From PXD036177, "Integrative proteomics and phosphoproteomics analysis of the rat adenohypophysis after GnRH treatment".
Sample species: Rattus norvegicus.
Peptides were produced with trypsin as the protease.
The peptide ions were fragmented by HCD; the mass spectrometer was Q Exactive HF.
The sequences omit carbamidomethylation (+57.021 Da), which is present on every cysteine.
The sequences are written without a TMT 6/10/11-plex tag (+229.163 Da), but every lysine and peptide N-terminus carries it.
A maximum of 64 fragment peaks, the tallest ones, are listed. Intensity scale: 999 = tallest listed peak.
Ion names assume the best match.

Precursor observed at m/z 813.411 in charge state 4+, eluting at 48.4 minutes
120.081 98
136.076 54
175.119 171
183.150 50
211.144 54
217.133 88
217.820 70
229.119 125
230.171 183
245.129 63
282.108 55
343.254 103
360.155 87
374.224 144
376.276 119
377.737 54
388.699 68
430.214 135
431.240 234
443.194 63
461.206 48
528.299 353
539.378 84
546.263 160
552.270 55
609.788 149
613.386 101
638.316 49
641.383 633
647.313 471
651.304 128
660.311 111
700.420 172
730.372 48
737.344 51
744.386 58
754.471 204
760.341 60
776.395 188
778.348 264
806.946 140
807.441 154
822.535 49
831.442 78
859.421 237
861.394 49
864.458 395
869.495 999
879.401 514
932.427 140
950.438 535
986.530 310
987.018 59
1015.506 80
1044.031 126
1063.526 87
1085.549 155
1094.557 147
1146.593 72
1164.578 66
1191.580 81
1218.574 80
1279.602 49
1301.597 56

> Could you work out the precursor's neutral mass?
Mass (neutral) 3249.615 Da, computed as (m/z − 1.00728) × 4.

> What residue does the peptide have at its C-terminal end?
Arginine [R].

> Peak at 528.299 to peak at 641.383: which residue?
A difference of 113.084 is observed; it matches leucine or isoleucine (L/I), residue mass 113.084.

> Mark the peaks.
y1 +R (175.119) | y3 +QQ (431.240) | y4 +D (546.263) | y5 +T (647.313) | y6 +M (778.348) | y7 +T (879.401) | y8 +A (950.438) | y9 +L (1063.526) | y10 +T (1164.578) | y11 +D (1279.602) | y18++ (1191.580) | b2 +GS (374.224) | b4 +PG (528.299) | b5 +L (641.383) | b6 +L (754.471) | b7 +D (869.495) | b11++ (806.946) | b12++ +D (864.458) | b14++ +PF (986.530) | b15++ +D (1044.031) | b16++ +T (1094.557) | y6-H2O (760.341) | y7-H2O (861.394) | y8-H2O (932.427) | b16-H2O++ (1085.549) | a5 (613.386) | PF-CO internal (217.133) | LD internal (229.119) | PF internal (245.129) | DPF internal (360.155) | PFDT internal (461.206) | PCEKD internal (859.421) | F immonium (120.081) | cleaved tag (230.171) | b11++ isotope (807.441)

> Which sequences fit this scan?
GSPGLLDPCEKDPFDTLATMTDQQR (prob. 99%)

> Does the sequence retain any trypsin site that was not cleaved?
Yes; the enzyme missed 1, after K11.